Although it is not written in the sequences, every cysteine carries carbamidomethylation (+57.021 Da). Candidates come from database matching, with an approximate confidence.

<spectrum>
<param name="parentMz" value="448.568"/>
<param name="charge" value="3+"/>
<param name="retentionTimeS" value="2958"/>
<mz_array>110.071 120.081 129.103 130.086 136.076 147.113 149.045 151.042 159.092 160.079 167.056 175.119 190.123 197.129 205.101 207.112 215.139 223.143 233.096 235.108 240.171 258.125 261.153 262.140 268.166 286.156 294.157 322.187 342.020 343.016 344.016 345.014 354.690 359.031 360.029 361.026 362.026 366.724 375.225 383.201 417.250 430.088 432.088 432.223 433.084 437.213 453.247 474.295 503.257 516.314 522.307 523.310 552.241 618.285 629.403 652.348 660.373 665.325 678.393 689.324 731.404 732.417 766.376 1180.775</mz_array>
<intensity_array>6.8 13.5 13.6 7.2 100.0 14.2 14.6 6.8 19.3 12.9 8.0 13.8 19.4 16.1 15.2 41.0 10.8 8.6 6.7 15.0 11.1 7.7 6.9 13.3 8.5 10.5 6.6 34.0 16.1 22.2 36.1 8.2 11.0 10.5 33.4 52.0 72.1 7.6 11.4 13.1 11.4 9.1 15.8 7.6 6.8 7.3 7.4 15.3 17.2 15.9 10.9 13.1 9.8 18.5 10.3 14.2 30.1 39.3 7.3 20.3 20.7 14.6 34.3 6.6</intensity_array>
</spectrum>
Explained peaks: 175.12 -> y1+ +R; 432.22 -> y3+ +EQ; 503.26 -> y4+ +A; 618.29 -> y5+ +D; 689.32 -> y6+ +A; 453.25 -> b5-H2O+
Possible sequences:
  ASLQAAIADAEQR, 0.90
Molecular formula: C55H94N18O21; Theoretical neutral mass: 1342.6841 Da; Intensity explained: 8%; Bonds covered: 5 of 12; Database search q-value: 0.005; Protein match: Keratin, type II cytoskeletal 6C (KRT6C, P48668); Location: 403-415; Precursor neutral mass: 1342.682 Da

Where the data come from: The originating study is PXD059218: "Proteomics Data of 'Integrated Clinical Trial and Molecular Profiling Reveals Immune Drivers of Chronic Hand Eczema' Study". Material from Homo sapiens was analysed. Sample conditions: material: skin. Digestion was done with trypsin. The spectra come from Orbitrap Exploris 480, and fragmentation was by HCD.